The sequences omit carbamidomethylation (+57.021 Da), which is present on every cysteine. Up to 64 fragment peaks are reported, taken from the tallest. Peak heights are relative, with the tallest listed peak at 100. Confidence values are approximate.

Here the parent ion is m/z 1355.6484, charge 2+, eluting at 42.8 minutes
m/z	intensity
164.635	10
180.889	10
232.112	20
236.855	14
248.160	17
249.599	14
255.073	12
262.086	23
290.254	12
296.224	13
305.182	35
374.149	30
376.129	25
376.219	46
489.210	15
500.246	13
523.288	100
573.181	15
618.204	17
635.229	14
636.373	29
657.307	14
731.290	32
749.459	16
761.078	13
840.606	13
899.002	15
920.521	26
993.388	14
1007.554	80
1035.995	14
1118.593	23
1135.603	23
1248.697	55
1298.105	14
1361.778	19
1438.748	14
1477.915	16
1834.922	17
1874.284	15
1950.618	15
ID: CVNM(+15.99)NLQDDNEILQSGNLIFAGTK (firm, 99%)
Modifications: oxidation on M4
Elemental formula: C113H184N32O41S2
Protein: Hypothetical lipoprotein (Fjoh_1393, A5FK44)
Protein positions: 242-265
Species: Flavobacterium johnsoniae
Observed mass: 2709.282 Da
Stretches of unproven order: C1-N3, M4-N5, L6-Q7, D8-E11, G16-N17, T23-K24
Matched peaks:
- 523.288: y5
- 1007.554: y10
- 1248.697: y12
- 376.219: y4
- 305.182: y3
- 731.290: b6-NH3
- 374.149: b3
- 636.373: y6
- 920.521: y9
- 376.129: NM(+15.99)N internal
- 1118.593: y11-NH3
- 1135.603: y11
- 262.086: NM(+15.99) internal
- 232.112: a2
- 1361.778: y13
- 618.204: b5-NH3
- 248.160: y2
- 1834.922: y17
- 749.459: y7
- 489.210: NM(+15.99)NL internal
- 635.229: b5

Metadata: Sample species: Flavobacterium johnsoniae UW101. Conditions of this sample: strain: UW101; extract: SDS-PAGE gel bands, trypsin digest. Digestion: trypsin. The mass spectrometer used for acquisition was Orbitrap Fusion Lumos.